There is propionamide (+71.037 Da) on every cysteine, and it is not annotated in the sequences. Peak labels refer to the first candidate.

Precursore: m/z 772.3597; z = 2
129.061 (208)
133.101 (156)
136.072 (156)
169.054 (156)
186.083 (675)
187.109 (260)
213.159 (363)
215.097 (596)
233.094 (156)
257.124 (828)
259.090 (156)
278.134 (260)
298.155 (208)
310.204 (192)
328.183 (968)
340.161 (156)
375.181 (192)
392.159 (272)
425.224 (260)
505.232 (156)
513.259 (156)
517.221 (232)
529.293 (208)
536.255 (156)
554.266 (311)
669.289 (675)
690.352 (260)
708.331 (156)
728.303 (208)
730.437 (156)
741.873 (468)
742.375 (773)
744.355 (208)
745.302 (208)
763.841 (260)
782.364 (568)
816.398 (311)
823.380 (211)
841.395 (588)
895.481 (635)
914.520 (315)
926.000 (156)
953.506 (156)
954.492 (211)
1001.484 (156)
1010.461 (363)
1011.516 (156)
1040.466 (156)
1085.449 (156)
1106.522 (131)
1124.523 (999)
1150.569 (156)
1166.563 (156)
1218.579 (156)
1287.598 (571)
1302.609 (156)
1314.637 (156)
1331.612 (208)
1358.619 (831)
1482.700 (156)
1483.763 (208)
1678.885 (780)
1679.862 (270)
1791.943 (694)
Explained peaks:
ion	m/z
y3	425.224
y4	554.266
y5	669.289
y6	782.364
y9	1124.523
y10	1287.598
y11	1358.619
b3	257.124
y4-18	536.255
y9-18	1106.522
b7-17	745.302
prec-17^2	763.841
internal LDEF	505.232
Proposed peptides:
* GQAYNDLLDEFMK | 99%
Chemical formula: C68H102N16O23S; Mass error: +1.6 ppm; Backbone bonds with an ion: 7 of 12; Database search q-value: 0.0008; Neutral mass: 1542.705 Da; Residues the ladder does not order: G1-Q2, N5-L7, F11-K13

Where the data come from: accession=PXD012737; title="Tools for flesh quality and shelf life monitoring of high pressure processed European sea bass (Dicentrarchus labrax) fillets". The sample was prepared from Dicentrarchus labrax. Experimental condition: run type: pooled QC. The peptides come from proteins digested with trypsin. The measurements were made on TripleTOF 5600.